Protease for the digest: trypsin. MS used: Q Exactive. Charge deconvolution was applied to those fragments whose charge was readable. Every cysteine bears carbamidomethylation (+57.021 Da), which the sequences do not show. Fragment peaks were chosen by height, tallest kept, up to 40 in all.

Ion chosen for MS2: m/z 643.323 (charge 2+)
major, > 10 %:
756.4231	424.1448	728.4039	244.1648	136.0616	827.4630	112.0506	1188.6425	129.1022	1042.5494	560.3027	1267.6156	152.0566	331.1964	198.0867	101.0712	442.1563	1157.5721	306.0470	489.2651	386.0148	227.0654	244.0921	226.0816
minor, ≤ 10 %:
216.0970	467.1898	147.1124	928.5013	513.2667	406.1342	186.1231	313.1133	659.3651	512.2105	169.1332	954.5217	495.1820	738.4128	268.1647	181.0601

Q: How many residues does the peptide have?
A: Its length is 14 residues.

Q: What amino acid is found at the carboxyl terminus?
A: Lysine [K].

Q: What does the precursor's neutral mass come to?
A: Using (m/z − 1.00728) × 2, the mass is 1284.631 Da.

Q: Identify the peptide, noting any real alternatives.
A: QDGGTAPVASASPK
How sure: near certain

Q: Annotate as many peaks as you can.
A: 756.42 y8, 244.16 y2, 827.46 y9, 129.10 y1-H2O, 1042.55 y12, 560.30 y6, 331.20 y3, 101.07 a1, 442.16 b5-NH3, 1157.57 y13, 489.27 y5, 227.07 b2-NH3, 244.09 b2, 226.08 b2-H2O, 216.10 a2, 147.11 y1, 928.50 y10, 513.27 y12-NH3 2+, 659.37 y7, 512.21 b6-H2O, 738.41 y8-H2O, 268.16 internal-APV

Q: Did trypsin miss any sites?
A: There are none.

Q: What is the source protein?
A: RNA-binding protein 15 (RBM15, Q96T37), residues 770 to 783.

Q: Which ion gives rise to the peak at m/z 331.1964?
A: The ion at m/z 331.1964 is y3, corresponding to the last 3 residues (SPK), charge 1+.

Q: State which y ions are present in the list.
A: y1, y2, y3, y5, y6, y7, y8, y9, y10, y12 and y13.